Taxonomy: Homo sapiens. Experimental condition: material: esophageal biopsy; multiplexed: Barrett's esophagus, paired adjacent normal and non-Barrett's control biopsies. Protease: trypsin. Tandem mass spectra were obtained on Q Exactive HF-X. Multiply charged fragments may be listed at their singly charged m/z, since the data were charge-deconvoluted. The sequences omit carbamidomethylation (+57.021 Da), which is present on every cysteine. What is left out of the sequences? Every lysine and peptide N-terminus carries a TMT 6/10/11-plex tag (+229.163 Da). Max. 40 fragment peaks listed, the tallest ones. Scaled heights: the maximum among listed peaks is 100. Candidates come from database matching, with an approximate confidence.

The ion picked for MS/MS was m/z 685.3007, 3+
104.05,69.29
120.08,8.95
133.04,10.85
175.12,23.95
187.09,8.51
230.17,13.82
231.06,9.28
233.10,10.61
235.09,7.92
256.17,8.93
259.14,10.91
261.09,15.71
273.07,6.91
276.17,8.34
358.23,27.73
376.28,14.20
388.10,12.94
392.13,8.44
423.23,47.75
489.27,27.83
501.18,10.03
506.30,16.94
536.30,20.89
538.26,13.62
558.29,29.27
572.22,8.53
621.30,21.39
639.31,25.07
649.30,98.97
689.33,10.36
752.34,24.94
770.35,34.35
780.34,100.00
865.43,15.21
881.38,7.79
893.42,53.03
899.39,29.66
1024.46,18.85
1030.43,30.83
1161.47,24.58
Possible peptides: {"QMCMIMMEMTDFTR": "99%"}
Calculated mass: 2052.8836 Da
Mass error: -1.6 ppm
Share of listed intensity explained: 83%
Measured neutral mass: 2052.880 Da
Annotated peaks: 104.05 (immonium M), 120.08 (immonium F), 133.04 (immonium C(cam)), 175.12 (y1), 230.17 (tag ion), 233.10 (internal MT), 259.14 (y2-NH3), 261.09 (internal ME), 276.17 (y2), 358.23 (b1), 392.13 (internal MME), 423.23 (y3), 489.27 (b2), 538.26 (y4), 621.30 (a3), 639.31 (y5), 649.30 (b3), 752.34 (y6-H2O), 770.35 (y6), 780.34 (b4), 865.43 (a5), 881.38 (y7-H2O), 893.42 (b5), 899.39 (y7), 1024.46 (b6), 1030.43 (y8), 1161.47 (y9)